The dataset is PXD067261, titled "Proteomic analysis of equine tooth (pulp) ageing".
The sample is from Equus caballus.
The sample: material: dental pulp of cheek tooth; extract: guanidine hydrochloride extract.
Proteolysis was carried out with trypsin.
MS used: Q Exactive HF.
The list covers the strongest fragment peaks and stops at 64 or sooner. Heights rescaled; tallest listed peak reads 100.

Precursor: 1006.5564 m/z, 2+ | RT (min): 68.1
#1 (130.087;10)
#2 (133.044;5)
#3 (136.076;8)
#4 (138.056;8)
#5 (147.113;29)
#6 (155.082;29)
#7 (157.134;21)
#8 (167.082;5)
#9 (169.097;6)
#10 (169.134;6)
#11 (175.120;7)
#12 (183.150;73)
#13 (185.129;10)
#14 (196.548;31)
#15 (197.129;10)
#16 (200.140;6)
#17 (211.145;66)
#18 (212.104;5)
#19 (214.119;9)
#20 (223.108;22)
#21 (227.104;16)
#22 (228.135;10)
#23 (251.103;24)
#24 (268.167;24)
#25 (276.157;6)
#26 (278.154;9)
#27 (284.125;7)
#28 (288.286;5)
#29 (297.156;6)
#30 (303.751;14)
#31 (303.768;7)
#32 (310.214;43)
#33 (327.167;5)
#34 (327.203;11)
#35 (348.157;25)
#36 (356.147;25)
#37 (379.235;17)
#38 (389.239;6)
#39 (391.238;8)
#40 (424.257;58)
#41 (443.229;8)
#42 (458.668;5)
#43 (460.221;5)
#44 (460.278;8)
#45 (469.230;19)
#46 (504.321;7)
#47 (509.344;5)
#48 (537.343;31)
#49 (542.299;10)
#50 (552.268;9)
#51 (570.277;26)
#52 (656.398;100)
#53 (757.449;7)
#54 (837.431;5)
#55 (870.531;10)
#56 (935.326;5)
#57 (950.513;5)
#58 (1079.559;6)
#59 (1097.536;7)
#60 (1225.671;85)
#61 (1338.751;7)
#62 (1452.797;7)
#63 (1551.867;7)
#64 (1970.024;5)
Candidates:
  SYPIVNIPEELTPVAIEK: 0.99
Modifications: none | Formula: C93H150N20O29 | Precursor error: +5.2 ppm | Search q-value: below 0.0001 | Source protein: Carboxylic ester hydrolase (LOC100051065, A0A3Q2LAR7) | Residues the ladder does not order: S1-Y2, P8-E10, P13-V14
Annotation: y6 at 656.40, y11 at 1225.67, int(PIVN) at 424.26, int(PIV) at 310.21, int(PIVNI) at 537.34, y1 at 147.11, int(PEELT) at 570.28, b3 at 348.16, int(PEE) at 356.15, b2 at 251.10, int(PVA) at 268.17, a2 at 223.11, int(IPEE) at 469.23, int(IVN) at 327.20, y8 at 870.53, y1-NH3 at 130.09, b5-H2O at 542.30, Y immonium at 136.08, y4 at 460.28, b4-H2O at 443.23, y13 at 1452.80, y7 at 757.45, y14 at 1551.87, y12 at 1338.75, y3 at 389.24, y2 at 276.16